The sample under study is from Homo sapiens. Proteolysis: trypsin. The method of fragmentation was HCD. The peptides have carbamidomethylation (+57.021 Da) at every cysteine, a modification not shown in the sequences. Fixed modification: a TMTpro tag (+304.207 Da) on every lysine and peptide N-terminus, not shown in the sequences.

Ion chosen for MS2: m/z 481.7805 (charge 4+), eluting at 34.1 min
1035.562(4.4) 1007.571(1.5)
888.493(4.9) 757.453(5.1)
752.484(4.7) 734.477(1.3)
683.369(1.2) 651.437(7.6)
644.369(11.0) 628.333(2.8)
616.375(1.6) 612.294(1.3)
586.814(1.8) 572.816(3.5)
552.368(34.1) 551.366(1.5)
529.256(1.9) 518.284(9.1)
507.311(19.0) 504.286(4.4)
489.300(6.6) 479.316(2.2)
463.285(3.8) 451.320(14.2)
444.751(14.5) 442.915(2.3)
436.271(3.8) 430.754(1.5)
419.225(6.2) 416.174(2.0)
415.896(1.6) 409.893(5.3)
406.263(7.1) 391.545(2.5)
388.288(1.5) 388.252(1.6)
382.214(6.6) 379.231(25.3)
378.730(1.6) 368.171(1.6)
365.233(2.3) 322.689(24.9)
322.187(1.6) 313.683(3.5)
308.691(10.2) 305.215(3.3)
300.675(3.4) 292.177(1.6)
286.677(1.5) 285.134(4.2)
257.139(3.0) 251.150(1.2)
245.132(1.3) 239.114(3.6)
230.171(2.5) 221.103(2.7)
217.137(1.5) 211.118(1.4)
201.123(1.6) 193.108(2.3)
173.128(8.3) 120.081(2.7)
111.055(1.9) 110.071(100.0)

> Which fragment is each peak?
y1 (451.320), y2 (552.368), y3 (651.437), y4 (752.484), b1 (406.263), b2 (507.311), b3 (644.369), b3^2+ (322.689), b4 (757.453), b4^2+ (379.231), b5 (888.493), b5^2+ (444.751), b6 (1035.562), b6^2+ (518.284), b7^2+ (586.814), b7^3+ (391.545), y4-H2O (734.477), y5-H2O^2+ (436.271), b2-H2O (489.300), b3-H2O^2+ (313.683), b8-H2O^2+ (628.333), a2 (479.316), a3 (616.375), a6 (1007.571), TV-CO internal (173.128), TV internal (201.123), TH-CO internal (211.118), LM-CO internal (217.137), TH-H2O internal (221.103), TH internal (239.114), LM internal (245.132), HL internal (251.150), FH-CO internal (257.139), FH internal (285.134), MFH internal (416.174), HLMF internal (529.256), immonium H (110.071), immonium F (120.081), intact tag (305.215)

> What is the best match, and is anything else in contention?
TTHLMFHTVTK
Conf.: 99%

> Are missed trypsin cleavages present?
None.